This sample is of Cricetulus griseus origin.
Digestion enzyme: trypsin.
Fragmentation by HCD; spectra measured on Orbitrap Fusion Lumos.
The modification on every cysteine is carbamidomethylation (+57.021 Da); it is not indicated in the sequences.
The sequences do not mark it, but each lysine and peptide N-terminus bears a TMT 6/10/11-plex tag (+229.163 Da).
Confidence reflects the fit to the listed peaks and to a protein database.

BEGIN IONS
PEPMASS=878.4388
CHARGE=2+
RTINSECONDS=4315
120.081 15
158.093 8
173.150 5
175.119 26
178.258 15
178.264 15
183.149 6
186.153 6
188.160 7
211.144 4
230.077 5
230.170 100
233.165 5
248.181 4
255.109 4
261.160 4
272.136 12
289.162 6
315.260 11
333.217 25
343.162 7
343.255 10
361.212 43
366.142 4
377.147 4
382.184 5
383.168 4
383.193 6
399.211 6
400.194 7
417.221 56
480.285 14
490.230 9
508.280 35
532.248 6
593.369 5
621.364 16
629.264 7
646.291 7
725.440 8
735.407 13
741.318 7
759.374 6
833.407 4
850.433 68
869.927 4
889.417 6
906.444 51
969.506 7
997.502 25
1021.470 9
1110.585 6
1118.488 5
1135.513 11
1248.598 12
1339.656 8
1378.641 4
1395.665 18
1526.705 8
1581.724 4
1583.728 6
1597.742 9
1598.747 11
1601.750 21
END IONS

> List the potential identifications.
MFLNDFLNDQNR (99%)

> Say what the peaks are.
ion	m/z
tag ion	230.170
b(5)+	850.433
y(3)+	417.221
y(7)+	906.444
b(1)+	361.212
b(2)+	508.280
y(1)+	175.119
b(6)+	997.502
a(1)+	333.217
y(11)+	1395.665
b(3)+	621.364
imm. F	120.081
a(2)+	480.285
b(4)+	735.407
y(10)+	1248.598
y(2)-NH3+	272.136
y(9)+	1135.513
y(8)+	1021.470
int FLND	490.230
b(9)+	1339.656
y(1)-NH3+	158.093
y(5)+	646.291
a(6)+	969.506
y(3)-NH3+	400.194
int LND	343.162
y(5)-NH3+	629.264
y(2)+	289.162
b(7)+	1110.585
y(4)+	532.248
y(7)-NH3+	889.417
y(3)-H2O+	399.211
y(6)+	759.374
a(3)+	593.369
int ND	230.077
y(9)-NH3+	1118.488
int FL-CO	233.165
int NDF	377.147
b(5)-NH3+	833.407
precursor-NH3++	869.927
y(11)-NH3+	1378.641
int FL	261.160